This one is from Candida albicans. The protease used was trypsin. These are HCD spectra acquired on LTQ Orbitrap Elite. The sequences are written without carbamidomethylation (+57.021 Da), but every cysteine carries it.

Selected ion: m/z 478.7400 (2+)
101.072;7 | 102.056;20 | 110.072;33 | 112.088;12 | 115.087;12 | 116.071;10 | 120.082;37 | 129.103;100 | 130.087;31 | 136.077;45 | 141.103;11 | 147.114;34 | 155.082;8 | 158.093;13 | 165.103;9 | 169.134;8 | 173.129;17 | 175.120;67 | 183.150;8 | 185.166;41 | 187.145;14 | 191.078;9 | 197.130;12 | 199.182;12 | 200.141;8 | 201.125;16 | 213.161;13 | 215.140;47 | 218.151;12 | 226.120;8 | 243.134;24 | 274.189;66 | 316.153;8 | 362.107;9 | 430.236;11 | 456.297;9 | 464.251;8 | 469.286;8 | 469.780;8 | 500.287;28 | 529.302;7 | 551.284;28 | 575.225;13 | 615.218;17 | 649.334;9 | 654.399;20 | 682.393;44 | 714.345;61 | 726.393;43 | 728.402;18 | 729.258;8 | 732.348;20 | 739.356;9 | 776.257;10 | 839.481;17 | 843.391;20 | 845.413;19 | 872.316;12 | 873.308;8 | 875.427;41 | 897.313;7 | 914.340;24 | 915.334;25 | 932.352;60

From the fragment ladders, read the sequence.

The precursor appears at m/z 478.7400 with charge 2+; its neutral mass is 955.465 Da.

The y-ion series, read from the C-terminus, with a start of 19.018 (water plus a proton):
y1 175.120: +156.102 = R
y? 464.251: +289.131 = an unassigned stretch
y? 551.284: +87.033 = S
y? 714.345: +163.061 = Y
y? 843.391: +129.046 = E
How far from the last y ion to MH+? 113.08 = L/I

Sequence with mass gaps: LEYS(289.131 Da)R. Leu and Ile weigh the same, so both are written L.

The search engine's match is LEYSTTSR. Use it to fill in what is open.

Gap 289.131 -> TTS (289.127)
Its calculated mass is 955.461 Da, and the precursor gives 955.465.

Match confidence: near certain, 99%
Ions assigned:
175.120: y1
464.251: y4
551.284: y5
714.345: y6
843.391: y7
243.134: b2
158.093: y1-NH3
215.140: a2
102.056: immonium E
112.088: immonium R-NH3
136.077: immonium Y